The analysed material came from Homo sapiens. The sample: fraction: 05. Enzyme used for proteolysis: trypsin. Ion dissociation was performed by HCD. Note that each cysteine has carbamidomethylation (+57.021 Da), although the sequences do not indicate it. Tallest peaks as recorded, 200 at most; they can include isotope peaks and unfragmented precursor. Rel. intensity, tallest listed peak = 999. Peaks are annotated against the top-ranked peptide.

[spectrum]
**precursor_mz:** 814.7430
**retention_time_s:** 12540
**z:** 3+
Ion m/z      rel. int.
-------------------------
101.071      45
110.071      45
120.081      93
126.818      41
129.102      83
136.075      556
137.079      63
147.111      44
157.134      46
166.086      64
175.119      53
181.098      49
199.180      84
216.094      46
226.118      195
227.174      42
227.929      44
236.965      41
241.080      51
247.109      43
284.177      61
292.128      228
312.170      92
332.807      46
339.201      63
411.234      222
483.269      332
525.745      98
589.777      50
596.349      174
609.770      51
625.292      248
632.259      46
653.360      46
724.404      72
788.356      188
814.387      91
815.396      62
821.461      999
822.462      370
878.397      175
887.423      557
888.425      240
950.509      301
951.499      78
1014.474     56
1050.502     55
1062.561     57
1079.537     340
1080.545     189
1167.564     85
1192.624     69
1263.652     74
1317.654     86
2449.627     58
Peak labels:
m/z 101.071: imm(Q)
m/z 136.075: imm(Y)
m/z 137.079: imm(Y) M+1
m/z 175.119: y1
m/z 226.118: int(PQ)
m/z 292.128: int(YQ)
m/z 339.201: int(PQL)
m/z 411.234: y7++
m/z 483.269: y4
m/z 596.349: y5
m/z 724.404: y6
m/z 788.356: b8
m/z 821.461: y7
m/z 822.462: y7 M+1
m/z 887.423: b9
m/z 888.425: b9 M+1
m/z 950.509: y8
m/z 1050.502: b10
m/z 1079.537: y9
m/z 1080.545: y9 M+1
m/z 1192.624: y10
m/z 1263.652: y11
Top hit: VPANYADGVYQALEEPQLPNPR at M+1 0.90
Monoisotopic mass: 2440.2023 Da
Cleavages seen: 12 of 21
Protein match: Dual oxidase 2 (DUOX2, Q9NRD8)
Location: 61-82
Species: Homo sapiens
Measured neutral mass: 2441.207 Da (M+1 peak)